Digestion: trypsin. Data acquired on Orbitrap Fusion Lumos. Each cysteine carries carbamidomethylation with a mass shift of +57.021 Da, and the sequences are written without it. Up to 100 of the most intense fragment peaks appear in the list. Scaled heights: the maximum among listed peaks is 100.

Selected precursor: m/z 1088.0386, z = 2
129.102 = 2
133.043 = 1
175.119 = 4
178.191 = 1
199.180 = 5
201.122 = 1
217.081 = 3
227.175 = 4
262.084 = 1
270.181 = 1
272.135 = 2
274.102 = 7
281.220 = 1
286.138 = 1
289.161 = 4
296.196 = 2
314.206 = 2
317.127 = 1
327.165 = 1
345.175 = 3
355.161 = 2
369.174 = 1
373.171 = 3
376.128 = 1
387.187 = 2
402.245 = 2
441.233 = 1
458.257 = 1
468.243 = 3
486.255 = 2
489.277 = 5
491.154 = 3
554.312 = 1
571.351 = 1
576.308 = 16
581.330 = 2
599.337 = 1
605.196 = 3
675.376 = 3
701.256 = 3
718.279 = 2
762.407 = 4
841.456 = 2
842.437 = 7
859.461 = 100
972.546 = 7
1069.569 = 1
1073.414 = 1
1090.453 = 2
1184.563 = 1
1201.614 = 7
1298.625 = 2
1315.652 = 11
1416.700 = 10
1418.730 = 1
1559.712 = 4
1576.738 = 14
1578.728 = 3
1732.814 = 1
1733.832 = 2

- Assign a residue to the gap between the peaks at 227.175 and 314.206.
  Measured gap 87.031 versus residue mass 87.032: a match to serine (S).

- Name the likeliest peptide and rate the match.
  LLSEGVCTNDNIPSVSSINR (99%)

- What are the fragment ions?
  133.04  imm(C(cam))
175.12  y1
199.18  a2
201.12  LS internal
217.08  SE internal
227.18  b2
262.08  CT internal
272.14  y2-NH3
274.10  SEG internal
286.14  EGV internal
289.16  y2
296.20  b3-H2O
314.21  b3
317.13  GVC internal
373.17  SEGV internal
376.13  CTN internal
387.19  LSEG internal
402.25  y3
489.28  y4
491.15  CTND internal
576.31  y5
581.33  b6-H2O
599.34  b6
675.38  y6
762.41  y7
841.46  y8-H2O
842.44  y8-NH3
859.46  y8
972.55  y9
1069.57  y10-NH3
1201.61  y11
1315.65  y12
1416.70  y13
1559.71  y14-NH3
1576.74  y14
1732.81  y16
1733.83  y16 M+1

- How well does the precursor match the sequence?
  The m/z should be 1088.0391 in theory, so the error is -0.5 ppm.